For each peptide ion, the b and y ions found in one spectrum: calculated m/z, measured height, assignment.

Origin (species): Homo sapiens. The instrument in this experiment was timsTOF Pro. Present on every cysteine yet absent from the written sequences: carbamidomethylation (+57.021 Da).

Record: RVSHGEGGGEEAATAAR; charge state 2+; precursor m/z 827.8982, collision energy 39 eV
418.241 100 y4
489.278 3 y5
560.315 9 y6
689.358 23 y7
723.353 20 b7
818.400 23 y8
932.443 17 y10
1095.481 3 b11
1237.556 17 b13

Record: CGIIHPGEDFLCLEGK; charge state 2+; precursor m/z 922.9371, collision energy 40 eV
204.134 38 y2
218.059 68 b2
331.143 75 b3
333.177 71 y3
581.286 64 b5
606.292 35 y5
678.339 49 b6
719.376 14 y6
979.430 100 b9
981.471 15 y8
1239.583 38 b11
1264.588 79 y11

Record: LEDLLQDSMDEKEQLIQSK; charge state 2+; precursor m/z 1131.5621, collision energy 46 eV
362.203 41 y3
471.245 46 b4
475.287 100 y4
584.329 39 b5
588.372 72 y5
712.388 17 b6
827.415 61 b7
973.568 33 y8

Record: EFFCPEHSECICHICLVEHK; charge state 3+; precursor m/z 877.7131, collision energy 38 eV
277.118 69 b2
284.172 64 y2
413.214 58 y3
424.187 49 b3
512.283 23 y4
584.217 65 b4
598.289 30 y9++
625.367 45 y5
662.242 65 b10++
734.846 57 y11++
785.397 23 y6
842.884 27 y13++
867.329 60 b13++
898.482 90 y7
911.413 31 y14++
947.372 27 b7
1024.461 29 y16++
1104.476 12 y17++
1243.013 100 b19++
1251.545 22 y19++

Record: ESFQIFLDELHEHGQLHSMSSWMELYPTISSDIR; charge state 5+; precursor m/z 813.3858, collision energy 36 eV
288.203 43 y2
289.151 21 y5++
364.150 41 b3
403.230 25 y3
444.743 72 y8++
490.262 44 y4
492.209 30 b4
526.275 90 y9++
577.294 81 y5
605.293 18 b5
647.338 31 y11++
690.378 26 y6
712.858 29 y12++
752.361 40 b6
791.426 41 y7
813.383 29 b13++
849.414 29 y14++
865.445 29 b7
888.479 100 y8
962.465 16 b16++
1030.995 22 b17++
1051.542 7 y9
1070.495 8 y18++
1074.511 27 b18++
1127.038 21 y19++
1140.031 9 b19++
1183.547 14 b20++
1191.067 31 y20++
1219.578 27 y21++
1227.063 8 b21++
1320.103 31 b22++
1450.144 18 b24++

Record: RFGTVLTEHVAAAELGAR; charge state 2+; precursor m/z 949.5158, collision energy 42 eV
361.198 100 b3
416.262 82 y4
674.398 20 b6
687.378 90 y7
758.416 82 y8
775.446 26 b7
904.489 48 b8
994.543 20 y10

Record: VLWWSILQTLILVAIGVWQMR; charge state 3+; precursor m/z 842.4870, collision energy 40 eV
213.160 21 b2
306.159 65 y2
399.239 25 b3
434.218 29 y3
445.239 6 y7++
530.292 36 y9++
585.318 78 b4
586.834 36 y10++
620.297 40 y4
643.376 7 y11++
672.350 16 b5
719.366 35 y5
776.387 100 y6
785.434 30 b6
889.471 94 y7
960.508 59 y8
1026.577 7 b8
1059.577 23 y9
1127.625 38 b9
1172.661 13 y10
1285.745 7 y11

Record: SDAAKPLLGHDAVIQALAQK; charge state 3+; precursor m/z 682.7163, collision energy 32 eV
274.103 68 b3
345.140 20 b4
346.208 46 y3
386.240 29 y7++
459.293 64 y4
495.772 57 b10++
530.330 46 y5
553.285 100 b11++
570.288 39 b6
588.804 62 b12++
597.336 24 y11++
625.846 26 y12++
638.338 51 b13++
658.388 48 y6
682.388 52 y13++
683.372 66 b7
694.880 79 b14++
758.910 9 b15++
771.472 33 y7
787.457 55 y15++
794.428 24 b16++
796.456 11 b8
850.970 50 b17++
851.504 36 y16++
853.478 26 b9
870.541 39 y8
886.489 25 b18++
887.023 64 y17++
922.541 21 y18++
941.578 46 y9
1056.605 24 y10
1250.685 9 y12

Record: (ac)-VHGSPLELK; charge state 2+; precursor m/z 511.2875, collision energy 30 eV
260.197 73 y2
336.167 14 b3
389.239 41 y3
423.199 92 b4
502.324 14 y4
520.251 24 b5
599.376 100 y5
633.336 19 b6
762.378 48 b7

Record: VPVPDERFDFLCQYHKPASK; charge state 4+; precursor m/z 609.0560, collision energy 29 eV
197.128 55 b2
234.145 17 y2
296.197 75 b3
397.214 36 b7++
402.235 57 y4
415.730 28 y7++
508.277 26 b5
530.330 71 y5
616.316 21 y10++
637.319 12 b6
658.338 49 b11++
667.389 37 y6
689.850 52 y11++
747.364 100 y12++
802.382 43 b13++
820.898 37 y13++
830.452 9 y7
958.510 8 y8
963.470 21 y15++
1069.510 89 y17++
1118.541 9 y9
1119.044 39 y18++

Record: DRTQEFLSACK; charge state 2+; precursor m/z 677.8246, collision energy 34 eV
272.135 100 b2
307.143 54 y2
378.181 83 y3
465.213 79 y4
501.242 53 b4
578.297 26 y5
630.284 38 b5
725.365 61 y6
777.353 49 b6
854.408 33 y7
890.437 94 b7
977.469 34 b8
982.466 69 y8
1048.506 13 b9
1208.536 47 b10

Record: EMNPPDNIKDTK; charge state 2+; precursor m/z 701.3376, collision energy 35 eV
261.090 61 b2
375.133 77 b3
472.186 14 b4
491.282 69 y4
718.409 18 y6
930.489 15 y8
1027.542 100 y9
1141.585 31 y10
1154.515 14 b10

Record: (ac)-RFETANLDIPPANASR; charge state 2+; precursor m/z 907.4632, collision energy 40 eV
447.231 100 y4
518.268 16 y5
647.315 21 b5
761.358 50 b6
1167.612 22 y11
1296.658 9 b11
1367.695 15 b12

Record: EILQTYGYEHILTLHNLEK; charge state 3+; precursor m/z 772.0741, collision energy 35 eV
243.134 39 b2
356.218 40 b3
389.239 51 y3
484.277 23 b4
503.282 83 y4
609.354 41 y10++
640.341 56 y5
674.333 60 b11++
753.425 10 y6
755.407 22 y12++
783.917 100 y13++
854.473 22 y7
865.449 60 y14++
915.973 69 y15++
967.557 56 y8
980.002 10 y16++
1036.544 47 y17++
1080.641 26 y9